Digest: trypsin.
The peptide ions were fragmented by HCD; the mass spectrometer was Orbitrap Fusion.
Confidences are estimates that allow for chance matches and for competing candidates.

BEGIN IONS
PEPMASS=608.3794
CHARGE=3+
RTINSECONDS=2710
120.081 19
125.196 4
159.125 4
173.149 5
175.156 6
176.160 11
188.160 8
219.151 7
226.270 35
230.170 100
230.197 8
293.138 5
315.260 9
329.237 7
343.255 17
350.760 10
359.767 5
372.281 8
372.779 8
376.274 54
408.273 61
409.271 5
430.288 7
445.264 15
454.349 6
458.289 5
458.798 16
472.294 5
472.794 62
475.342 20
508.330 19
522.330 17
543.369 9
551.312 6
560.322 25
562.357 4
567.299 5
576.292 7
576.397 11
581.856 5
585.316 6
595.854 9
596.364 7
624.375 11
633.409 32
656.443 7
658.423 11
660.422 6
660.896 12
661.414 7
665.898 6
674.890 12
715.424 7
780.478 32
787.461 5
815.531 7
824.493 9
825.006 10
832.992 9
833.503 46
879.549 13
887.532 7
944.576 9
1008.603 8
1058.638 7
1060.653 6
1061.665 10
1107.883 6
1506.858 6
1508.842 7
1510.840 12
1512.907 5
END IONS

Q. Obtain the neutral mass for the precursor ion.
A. With 1.00728 as the proton mass, (m/z − 1.00728) × 3 = 1822.116 Da.

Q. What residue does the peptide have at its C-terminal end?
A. K = lysine.

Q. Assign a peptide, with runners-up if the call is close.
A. [TMT6plex]-IK[TMT6plex]DEVFGTVK[TMT6plex]
Estimated confidence: secure, 99%
Runners-up: none in contention

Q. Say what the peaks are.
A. imm(F) 120.081 | tag ion 230.170 | a1 315.260 | b1 343.255 | b2(2+) 350.760 | y1 376.274 | b3(2+) 408.273 | b4(2+) 472.794 | y2 475.342 | b5(2+) 522.330 | y3 576.397 | b6(2+) 595.854 | b7(2+) 624.375 | y4 633.409 | b8-H2O(2+) 665.898 | b8(2+) 674.890 | b9-H2O(2+) 715.424 | y5 780.478 | b3 815.531 | y6 879.549 | b4 944.576 | y7 1008.603

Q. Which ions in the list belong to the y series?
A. y1, y2, y3, y4, y5, y6 and y7.

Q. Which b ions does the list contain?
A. b1, b2, b3, b4, b5, b6, b7 and b8.